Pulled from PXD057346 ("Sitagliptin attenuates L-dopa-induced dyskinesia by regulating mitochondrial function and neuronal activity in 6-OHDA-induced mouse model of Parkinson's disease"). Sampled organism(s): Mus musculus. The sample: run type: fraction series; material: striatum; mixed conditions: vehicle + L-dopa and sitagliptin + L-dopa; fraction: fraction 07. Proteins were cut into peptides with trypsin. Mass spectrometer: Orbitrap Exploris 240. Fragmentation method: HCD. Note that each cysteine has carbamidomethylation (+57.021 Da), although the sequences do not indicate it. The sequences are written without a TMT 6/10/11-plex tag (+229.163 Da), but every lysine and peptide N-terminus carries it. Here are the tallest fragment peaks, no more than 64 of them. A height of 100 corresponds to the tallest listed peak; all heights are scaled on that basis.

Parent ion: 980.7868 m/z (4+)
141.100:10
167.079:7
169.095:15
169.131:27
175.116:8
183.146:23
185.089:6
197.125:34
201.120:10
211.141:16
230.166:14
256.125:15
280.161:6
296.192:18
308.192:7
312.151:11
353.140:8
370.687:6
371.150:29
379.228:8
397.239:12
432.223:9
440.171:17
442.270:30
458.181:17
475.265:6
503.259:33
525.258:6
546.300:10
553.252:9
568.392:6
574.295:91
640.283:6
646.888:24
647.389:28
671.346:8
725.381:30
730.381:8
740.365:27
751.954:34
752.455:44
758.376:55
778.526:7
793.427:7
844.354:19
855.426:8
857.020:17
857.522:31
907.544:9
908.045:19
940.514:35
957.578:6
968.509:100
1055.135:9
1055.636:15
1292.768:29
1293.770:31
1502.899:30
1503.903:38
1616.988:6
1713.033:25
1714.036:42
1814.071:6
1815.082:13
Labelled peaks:
b(8): 968.509
b(4): 574.295
b(6): 758.376
y(12)++ isotope: 752.455
y(14) isotope: 1714.036
y(12) isotope: 1503.903
a(8): 940.514
internal PV: 197.125
y(12)++: 751.954
b(3): 503.259
y(14)++ isotope: 857.522
y(10) isotope: 1293.770
y(4): 442.270
y(12): 1502.899
y(7): 725.381
y(10): 1292.768
internal PASD: 371.150
y(10)++ isotope: 647.389
internal PV-CO: 169.131
b(6)-H2O: 740.365
y(14): 1713.033
y(10)++: 646.888
internal PI-CO: 183.146
y(15)++ isotope: 908.045
internal PVV: 296.192
y(14)++: 857.020
internal PASDS: 458.181
internal PI: 211.141
internal APS: 256.125
internal AP: 169.095
y(18)++ isotope: 1055.636
whole tag: 230.166
internal PVVT: 397.239
internal DPV: 312.151
internal AP-CO: 141.100
a(4): 546.300
internal SL: 201.120
y(15)++: 907.544
y(18)++: 1055.135
b(2): 432.223
a(6): 730.381
b(7): 855.426
y(1): 175.116
b(5): 671.346
internal PIPA: 379.228
internal PLPLK: 778.526
internal PS-H2O: 167.079
internal PIP: 308.192
internal PLK: 568.392
internal PS: 185.089
a(3): 475.265
y(15): 1814.071
Candidates: {"DSAAPSPIPASDSLSADPVVTPLPLPLKPGEPGLR": 0.90}
Error: -13.5 ppm
Share of listed intensity explained: 92%
Bond coverage: 15 of 34
Order not fixed by the main ion series: D1-S2, P9-D17, P18-V20, P22-L23, P24-L25, P26-K28, P29-E31, P32-L34